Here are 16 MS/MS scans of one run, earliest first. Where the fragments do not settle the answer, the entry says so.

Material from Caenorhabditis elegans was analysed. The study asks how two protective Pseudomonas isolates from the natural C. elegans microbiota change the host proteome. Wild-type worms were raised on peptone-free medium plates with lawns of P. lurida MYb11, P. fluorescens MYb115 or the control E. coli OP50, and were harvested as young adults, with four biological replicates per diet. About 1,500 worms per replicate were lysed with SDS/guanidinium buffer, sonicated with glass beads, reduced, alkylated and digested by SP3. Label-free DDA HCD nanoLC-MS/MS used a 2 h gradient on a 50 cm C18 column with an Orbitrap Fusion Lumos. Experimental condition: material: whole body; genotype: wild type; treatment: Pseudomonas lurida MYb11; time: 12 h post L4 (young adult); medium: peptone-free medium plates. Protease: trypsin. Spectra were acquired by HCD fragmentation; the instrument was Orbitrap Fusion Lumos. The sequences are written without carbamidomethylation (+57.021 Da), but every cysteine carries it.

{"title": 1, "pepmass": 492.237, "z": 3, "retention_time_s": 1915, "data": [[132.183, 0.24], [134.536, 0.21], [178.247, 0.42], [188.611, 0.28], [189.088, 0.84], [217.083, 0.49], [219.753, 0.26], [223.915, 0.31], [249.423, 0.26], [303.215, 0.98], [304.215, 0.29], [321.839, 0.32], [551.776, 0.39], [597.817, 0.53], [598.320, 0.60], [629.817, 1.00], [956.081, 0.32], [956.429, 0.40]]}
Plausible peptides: {"SEGVSHAM(ox)ELDKR": "70%"}
Peaks accounted for: 629.817 -> y11++; 303.215 -> y2; 189.088 -> a2; 598.320 -> y11-CH4SO++ isotope; 597.817 -> y11-CH4SO++; 217.083 -> b2; 551.776 -> y9++

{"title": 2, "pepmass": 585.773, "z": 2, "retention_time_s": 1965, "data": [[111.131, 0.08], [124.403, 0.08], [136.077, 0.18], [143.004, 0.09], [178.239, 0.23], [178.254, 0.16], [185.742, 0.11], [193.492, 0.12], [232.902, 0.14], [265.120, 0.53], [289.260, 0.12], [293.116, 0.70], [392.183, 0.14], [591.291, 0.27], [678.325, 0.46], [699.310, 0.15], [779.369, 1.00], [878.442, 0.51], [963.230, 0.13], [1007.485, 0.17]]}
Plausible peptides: unknown

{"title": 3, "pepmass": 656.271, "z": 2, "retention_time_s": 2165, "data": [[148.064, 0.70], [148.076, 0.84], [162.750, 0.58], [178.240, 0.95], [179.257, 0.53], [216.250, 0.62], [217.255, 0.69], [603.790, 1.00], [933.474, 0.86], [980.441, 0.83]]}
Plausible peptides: no peptide assigned

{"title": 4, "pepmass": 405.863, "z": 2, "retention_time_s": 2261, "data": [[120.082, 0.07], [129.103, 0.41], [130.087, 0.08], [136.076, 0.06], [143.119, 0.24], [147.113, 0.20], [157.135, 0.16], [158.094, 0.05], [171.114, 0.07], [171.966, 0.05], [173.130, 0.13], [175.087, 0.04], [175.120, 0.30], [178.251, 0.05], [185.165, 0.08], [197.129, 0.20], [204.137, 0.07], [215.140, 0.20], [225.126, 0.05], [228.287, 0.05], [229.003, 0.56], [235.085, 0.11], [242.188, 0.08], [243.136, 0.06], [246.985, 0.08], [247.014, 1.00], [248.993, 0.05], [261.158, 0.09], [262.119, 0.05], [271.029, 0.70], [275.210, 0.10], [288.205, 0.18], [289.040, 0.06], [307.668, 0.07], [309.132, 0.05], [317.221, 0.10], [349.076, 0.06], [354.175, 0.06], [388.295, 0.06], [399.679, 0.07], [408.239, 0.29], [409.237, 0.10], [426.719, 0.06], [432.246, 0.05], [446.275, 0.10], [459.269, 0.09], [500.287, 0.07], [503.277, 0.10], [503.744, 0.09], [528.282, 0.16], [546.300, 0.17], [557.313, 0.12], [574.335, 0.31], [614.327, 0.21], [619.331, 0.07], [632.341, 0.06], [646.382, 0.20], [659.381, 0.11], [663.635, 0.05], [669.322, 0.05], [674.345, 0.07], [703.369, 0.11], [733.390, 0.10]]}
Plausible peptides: no reliable match

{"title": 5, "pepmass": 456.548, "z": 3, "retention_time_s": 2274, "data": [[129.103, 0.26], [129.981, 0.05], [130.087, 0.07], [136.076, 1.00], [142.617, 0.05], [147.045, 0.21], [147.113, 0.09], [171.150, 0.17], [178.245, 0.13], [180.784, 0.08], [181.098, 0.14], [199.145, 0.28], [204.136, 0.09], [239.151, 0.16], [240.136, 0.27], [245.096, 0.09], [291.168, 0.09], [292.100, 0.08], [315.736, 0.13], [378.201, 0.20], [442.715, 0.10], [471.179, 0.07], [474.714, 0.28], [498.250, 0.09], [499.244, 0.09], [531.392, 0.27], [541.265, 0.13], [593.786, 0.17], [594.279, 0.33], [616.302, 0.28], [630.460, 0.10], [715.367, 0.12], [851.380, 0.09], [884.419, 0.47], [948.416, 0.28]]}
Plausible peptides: {"YQKPM(ox)YYSSGK": "98%"}
Protein match: C-type LECtin (hrg-11.3, G5ECR0); Location: 723-733; Residues whose order the peaks leave open: Y1-K3, P4-Y6
Peaks accounted for: 136.076 -> Y immonium; 884.419 -> y8-CH4SO; 594.279 -> y10-NH3++; 474.714 -> y8++; 948.416 -> y8; 129.103 -> y1-H2O; 378.201 -> y4; 593.786 -> y10-H2O++; 541.265 -> y5; 442.715 -> y8-CH4SO++; 204.136 -> y2; 291.168 -> y3; 245.096 -> int(PM(ox)); 147.113 -> y1; 130.087 -> y1-NH3

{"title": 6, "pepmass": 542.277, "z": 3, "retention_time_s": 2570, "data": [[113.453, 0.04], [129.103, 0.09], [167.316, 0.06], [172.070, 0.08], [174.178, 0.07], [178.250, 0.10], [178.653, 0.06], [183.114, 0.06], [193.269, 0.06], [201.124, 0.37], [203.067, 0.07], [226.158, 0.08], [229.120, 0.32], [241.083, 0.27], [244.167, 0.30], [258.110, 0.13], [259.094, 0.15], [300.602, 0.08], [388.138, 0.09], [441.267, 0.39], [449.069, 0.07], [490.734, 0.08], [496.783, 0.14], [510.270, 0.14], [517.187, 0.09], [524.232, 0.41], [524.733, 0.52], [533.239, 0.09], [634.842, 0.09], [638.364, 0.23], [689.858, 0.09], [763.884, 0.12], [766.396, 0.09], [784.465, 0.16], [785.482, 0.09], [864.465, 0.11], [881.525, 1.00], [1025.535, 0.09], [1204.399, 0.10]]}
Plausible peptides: {"VEEEEQPGGNLAKPK": "90%"}
Protein match: Polypeptide N-acetylgalactosaminyltransferase 5 (gly-5, Q95ZJ1); Location: 80-94; Residues whose order the peaks leave open: V1-E2, E3-Q6, G8-K13, P14-K15
Peaks accounted for: 881.525 -> y9; 441.267 -> y9++; 201.124 -> a2; 229.120 -> b2; 244.167 -> y2; 241.083 -> int(EE-H2O); 784.465 -> y8; 259.094 -> int(EE); 510.270 -> int(PGGNLA); 496.783 -> y10-NH3++; 258.110 -> int(EQ); 388.138 -> int(EEE); 689.858 -> y13-H2O++; 129.103 -> y1-H2O; 226.158 -> y2-H2O

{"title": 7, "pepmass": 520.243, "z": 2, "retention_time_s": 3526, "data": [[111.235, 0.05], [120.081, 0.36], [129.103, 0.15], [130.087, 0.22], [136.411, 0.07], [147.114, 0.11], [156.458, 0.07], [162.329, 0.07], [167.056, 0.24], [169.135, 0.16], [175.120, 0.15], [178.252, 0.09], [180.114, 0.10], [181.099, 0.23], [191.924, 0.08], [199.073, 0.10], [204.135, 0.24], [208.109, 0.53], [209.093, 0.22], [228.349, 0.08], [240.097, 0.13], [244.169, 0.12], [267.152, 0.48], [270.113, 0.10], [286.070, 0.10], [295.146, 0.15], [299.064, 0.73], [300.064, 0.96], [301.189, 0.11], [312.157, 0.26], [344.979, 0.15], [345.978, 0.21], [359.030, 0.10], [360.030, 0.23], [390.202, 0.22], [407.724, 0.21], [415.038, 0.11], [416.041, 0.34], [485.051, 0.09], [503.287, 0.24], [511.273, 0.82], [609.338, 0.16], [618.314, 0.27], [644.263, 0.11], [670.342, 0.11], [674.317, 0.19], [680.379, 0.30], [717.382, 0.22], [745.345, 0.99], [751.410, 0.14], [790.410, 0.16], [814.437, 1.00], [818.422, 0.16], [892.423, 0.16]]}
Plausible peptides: {"FFACQNPR": "70%"}
Peaks accounted for: 745.345 -> y6; 267.152 -> a2; 120.081 -> F immonium; 674.317 -> y5; 892.423 -> y7; 175.120 -> y1; 295.146 -> b2
Probable second peptide in the scan: QPPVDLGEGK, charge 2, m/z 520.27; its peaks: 147.114 -> y1; 204.135 -> y2; 390.202 -> y4; 503.287 -> y5; 618.314 -> y6; 717.382 -> y7; 814.437 -> y8

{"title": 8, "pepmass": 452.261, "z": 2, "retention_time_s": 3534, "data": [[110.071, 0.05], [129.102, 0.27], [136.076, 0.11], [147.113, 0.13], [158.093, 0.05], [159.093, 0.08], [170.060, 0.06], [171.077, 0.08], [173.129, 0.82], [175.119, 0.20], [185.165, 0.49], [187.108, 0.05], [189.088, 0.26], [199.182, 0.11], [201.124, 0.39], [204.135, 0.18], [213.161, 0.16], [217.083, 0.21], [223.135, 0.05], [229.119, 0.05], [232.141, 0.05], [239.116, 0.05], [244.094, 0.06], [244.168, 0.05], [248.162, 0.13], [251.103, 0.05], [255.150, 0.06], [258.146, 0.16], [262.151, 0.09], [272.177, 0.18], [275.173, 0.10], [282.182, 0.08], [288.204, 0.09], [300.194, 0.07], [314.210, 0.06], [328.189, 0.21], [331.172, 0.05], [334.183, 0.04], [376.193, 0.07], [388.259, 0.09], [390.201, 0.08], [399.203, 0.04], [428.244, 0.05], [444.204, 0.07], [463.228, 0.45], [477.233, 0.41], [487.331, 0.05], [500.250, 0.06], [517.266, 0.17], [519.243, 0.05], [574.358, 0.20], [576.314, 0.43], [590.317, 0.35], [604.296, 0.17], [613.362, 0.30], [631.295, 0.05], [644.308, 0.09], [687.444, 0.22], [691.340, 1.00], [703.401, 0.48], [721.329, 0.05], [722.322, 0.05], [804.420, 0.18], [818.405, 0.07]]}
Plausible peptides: {"SIIISGEGK": "90%"}
Protein match: Delta(3,5)-Delta(2,4)-dienoyl-CoA isomerase, mitochondrial (CELE_Y25C1A.13, Q9TYL2); Location: 73-81; Residues whose order the peaks leave open: S1-I2, G6-E7
Peaks accounted for: 173.129 -> a2; 703.401 -> y7; 477.233 -> y5; 201.124 -> b2; 590.317 -> y6; 129.102 -> y1-H2O; 204.135 -> y2; 258.146 -> int(ISG); 147.113 -> y1; 390.201 -> y4; 314.210 -> b3; 244.094 -> int(GEG); 187.108 -> y2-NH3
Probable second peptide in the scan: VLDISSGGR, charge 2, m/z 452.25; its peaks: 175.119 -> y1; 213.161 -> b2; 232.141 -> y2; 328.189 -> b3; 376.193 -> y4; 463.228 -> y5; 576.314 -> y6; 691.340 -> y7; 804.420 -> y8

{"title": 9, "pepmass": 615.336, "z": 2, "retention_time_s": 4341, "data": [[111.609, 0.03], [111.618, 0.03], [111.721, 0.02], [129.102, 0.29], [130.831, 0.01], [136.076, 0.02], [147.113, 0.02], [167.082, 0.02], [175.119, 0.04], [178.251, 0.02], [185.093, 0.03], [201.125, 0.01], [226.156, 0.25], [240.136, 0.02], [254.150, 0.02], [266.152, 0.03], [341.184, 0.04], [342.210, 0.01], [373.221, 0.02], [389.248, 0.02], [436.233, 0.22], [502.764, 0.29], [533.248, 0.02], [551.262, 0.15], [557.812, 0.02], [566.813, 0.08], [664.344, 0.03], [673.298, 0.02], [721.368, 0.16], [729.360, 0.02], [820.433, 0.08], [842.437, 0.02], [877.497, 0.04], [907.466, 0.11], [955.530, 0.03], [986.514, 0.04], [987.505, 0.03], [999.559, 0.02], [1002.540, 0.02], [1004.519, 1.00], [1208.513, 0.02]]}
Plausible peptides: unidentified

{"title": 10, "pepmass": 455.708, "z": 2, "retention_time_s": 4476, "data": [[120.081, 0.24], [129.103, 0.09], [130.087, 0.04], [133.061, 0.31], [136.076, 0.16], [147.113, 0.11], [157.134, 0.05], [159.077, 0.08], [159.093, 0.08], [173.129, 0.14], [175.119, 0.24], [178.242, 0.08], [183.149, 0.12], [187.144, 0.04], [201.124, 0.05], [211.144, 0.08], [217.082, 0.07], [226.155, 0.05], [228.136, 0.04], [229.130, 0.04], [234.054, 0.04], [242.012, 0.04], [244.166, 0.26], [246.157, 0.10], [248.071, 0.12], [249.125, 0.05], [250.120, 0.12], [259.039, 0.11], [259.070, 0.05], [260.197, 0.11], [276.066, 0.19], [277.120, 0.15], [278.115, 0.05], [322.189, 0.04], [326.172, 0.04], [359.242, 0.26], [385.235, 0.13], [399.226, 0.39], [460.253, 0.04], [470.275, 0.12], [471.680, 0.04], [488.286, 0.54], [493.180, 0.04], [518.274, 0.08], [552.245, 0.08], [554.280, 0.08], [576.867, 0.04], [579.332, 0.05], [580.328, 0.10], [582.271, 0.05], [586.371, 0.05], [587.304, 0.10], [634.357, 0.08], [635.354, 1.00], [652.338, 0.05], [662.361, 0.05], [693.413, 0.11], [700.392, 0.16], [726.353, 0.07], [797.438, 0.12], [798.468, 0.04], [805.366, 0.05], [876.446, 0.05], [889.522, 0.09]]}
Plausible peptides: {"DCFEIAR": "90%"}
Residues whose order the peaks leave open: D1-C2
Peaks accounted for: 635.354 -> y5; 488.286 -> y4; 359.242 -> y3; 175.119 -> y1; 120.081 -> F immonium; 276.066 -> b2; 248.071 -> a2; 470.275 -> y4-H2O; 246.157 -> y2; 229.130 -> y2-NH3

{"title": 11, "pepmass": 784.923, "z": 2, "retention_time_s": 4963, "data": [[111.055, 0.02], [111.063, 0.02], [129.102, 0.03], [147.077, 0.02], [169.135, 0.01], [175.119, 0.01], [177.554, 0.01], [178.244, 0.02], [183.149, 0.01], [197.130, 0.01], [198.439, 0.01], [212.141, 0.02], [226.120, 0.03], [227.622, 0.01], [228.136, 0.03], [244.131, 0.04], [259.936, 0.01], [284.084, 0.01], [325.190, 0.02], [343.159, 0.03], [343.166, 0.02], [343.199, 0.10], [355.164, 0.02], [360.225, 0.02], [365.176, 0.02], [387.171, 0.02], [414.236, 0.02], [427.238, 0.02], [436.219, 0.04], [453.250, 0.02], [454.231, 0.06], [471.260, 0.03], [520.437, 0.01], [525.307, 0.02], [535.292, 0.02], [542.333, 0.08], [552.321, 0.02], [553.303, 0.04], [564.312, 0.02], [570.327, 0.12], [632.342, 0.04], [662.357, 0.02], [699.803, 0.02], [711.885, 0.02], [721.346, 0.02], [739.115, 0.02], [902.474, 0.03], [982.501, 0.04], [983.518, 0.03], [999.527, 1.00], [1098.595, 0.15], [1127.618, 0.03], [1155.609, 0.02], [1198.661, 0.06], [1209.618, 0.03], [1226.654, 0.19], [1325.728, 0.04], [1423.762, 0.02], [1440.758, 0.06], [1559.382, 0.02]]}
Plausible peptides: unidentified

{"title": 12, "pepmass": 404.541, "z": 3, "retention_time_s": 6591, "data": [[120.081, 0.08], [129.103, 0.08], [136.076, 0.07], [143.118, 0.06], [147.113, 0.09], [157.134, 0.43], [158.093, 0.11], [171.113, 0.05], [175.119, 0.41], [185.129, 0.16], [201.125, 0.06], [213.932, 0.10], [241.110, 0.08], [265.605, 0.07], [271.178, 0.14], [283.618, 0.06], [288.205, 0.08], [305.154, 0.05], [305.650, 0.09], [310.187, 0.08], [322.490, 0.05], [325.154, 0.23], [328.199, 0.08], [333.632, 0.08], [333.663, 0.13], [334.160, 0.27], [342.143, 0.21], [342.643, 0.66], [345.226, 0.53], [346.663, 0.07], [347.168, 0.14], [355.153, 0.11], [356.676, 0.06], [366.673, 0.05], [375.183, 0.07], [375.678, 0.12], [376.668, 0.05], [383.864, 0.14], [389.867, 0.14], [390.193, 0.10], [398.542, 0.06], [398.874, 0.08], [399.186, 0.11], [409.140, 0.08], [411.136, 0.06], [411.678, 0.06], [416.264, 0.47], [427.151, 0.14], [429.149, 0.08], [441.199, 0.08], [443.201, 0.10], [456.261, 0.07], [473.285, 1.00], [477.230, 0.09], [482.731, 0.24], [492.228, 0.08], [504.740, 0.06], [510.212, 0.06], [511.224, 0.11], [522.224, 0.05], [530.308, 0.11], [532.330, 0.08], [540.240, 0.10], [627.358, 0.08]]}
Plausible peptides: no peptide assigned

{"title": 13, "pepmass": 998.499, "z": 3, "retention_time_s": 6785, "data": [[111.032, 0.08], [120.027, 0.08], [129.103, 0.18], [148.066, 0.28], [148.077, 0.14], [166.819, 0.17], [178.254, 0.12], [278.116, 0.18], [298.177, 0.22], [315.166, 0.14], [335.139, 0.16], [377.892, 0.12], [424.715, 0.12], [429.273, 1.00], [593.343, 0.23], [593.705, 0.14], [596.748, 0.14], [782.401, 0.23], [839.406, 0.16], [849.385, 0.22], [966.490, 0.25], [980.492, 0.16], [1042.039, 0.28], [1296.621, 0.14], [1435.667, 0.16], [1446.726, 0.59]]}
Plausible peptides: no reliable match

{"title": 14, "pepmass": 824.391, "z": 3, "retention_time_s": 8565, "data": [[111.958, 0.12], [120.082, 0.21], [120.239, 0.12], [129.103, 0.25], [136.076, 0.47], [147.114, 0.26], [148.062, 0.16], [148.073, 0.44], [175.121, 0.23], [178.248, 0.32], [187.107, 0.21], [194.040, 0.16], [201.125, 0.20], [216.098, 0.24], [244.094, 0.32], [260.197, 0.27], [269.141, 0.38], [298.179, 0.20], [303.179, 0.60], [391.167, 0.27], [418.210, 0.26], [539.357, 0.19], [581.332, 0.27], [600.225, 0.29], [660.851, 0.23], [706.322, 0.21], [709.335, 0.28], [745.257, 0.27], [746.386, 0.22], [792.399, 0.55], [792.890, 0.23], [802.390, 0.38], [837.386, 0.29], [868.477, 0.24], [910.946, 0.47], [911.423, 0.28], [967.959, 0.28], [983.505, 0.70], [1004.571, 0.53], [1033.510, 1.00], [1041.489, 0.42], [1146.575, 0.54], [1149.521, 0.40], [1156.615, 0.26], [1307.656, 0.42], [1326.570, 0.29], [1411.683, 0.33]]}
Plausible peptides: unknown

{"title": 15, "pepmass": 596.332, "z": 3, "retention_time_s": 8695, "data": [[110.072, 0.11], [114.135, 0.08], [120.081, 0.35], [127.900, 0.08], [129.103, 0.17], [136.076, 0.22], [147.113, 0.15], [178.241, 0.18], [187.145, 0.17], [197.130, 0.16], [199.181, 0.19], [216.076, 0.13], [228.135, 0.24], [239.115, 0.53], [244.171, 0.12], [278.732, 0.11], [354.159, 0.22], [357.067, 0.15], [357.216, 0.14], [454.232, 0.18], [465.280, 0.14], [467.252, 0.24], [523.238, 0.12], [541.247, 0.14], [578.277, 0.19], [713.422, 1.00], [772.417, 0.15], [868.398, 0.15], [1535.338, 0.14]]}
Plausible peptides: no reliable match

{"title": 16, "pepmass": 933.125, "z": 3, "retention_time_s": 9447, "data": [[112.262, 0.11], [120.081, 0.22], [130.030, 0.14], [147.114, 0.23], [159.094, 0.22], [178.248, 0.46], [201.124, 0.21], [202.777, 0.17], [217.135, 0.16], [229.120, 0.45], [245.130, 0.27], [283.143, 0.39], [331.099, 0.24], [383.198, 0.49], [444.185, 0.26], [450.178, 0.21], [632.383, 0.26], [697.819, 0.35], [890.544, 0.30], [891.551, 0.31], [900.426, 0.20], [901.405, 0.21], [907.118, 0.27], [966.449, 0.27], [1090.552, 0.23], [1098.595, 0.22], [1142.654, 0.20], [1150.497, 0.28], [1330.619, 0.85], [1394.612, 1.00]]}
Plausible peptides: no reliable match